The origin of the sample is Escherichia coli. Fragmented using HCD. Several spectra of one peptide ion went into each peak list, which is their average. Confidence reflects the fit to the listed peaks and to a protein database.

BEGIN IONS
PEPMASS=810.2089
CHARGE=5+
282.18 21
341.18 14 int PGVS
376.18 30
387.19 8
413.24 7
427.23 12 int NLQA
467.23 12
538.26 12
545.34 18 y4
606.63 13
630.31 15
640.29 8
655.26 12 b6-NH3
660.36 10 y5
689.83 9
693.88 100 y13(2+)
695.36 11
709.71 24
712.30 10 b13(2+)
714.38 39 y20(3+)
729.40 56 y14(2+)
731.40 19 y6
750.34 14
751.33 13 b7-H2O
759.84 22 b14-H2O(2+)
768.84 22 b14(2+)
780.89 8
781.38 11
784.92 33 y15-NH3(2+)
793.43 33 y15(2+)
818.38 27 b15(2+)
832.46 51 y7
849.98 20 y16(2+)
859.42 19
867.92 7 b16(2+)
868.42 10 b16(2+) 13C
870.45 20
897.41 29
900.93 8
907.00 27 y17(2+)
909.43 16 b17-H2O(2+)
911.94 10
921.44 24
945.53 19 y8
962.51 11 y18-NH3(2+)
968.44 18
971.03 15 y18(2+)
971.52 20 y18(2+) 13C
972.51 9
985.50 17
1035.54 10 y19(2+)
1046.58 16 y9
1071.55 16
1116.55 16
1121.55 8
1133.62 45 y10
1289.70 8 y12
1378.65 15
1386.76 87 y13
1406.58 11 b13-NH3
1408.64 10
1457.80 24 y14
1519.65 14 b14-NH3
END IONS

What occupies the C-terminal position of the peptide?
K, that is, lysine.

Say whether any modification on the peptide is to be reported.
No reportable modification.

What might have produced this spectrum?
QEPTDTPVSHDDTIVVTAAEQNLQAPGVSTITADEIRK (99%)

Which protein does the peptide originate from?
Ferrienterobactin receptor (fepA, P05825), residues 23 to 60.

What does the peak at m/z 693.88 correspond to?
The signal at m/z 693.88 corresponds to y13(2+), namely the last 13 residues (PGVSTITADEIRK), charge 2+.